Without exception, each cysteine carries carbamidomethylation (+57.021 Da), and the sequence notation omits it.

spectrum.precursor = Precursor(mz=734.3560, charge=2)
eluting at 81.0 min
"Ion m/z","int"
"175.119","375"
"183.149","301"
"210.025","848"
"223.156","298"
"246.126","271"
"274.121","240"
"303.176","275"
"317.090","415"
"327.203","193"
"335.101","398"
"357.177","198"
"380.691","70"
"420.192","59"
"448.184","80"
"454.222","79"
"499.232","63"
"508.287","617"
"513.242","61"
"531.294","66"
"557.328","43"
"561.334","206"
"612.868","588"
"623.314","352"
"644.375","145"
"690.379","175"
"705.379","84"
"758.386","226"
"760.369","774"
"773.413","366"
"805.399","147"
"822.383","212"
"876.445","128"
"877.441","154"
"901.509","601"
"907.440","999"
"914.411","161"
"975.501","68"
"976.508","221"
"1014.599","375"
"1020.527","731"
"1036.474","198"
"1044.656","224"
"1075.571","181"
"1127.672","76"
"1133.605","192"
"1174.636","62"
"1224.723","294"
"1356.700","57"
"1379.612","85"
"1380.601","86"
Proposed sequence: SSCILFHDVFSR
Est. probability: 99%
Mods: only the fixed ones; Elemental formula: C65H98N18O19S; Precursor mass error: -0.1 ppm; Organism: Salmo salar; Neutral mass: 1466.697 Da; Order not fixed by the main ion series: S1-C3, V9-S11
Fragment matches: y1 (175.12), b3-H2O (317.09), b3 (335.10), y6++ (380.69), a4 (420.19), b4 (448.18), y7++ (454.22), int FHDV (499.23), y4 (508.29), int LFHD (513.24), y5 (623.31), y6 (760.37), y7 (907.44), y8 (1020.53), y9 (1133.61)

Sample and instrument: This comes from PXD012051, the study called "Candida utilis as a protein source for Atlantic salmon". The sample is from Salmo salar. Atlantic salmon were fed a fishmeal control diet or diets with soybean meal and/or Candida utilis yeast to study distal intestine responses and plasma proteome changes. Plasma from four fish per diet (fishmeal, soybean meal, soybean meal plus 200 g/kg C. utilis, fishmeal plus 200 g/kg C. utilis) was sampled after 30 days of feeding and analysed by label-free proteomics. The sample: material: blood plasma. Proteolysis: trypsin. Instrument = Q Exactive.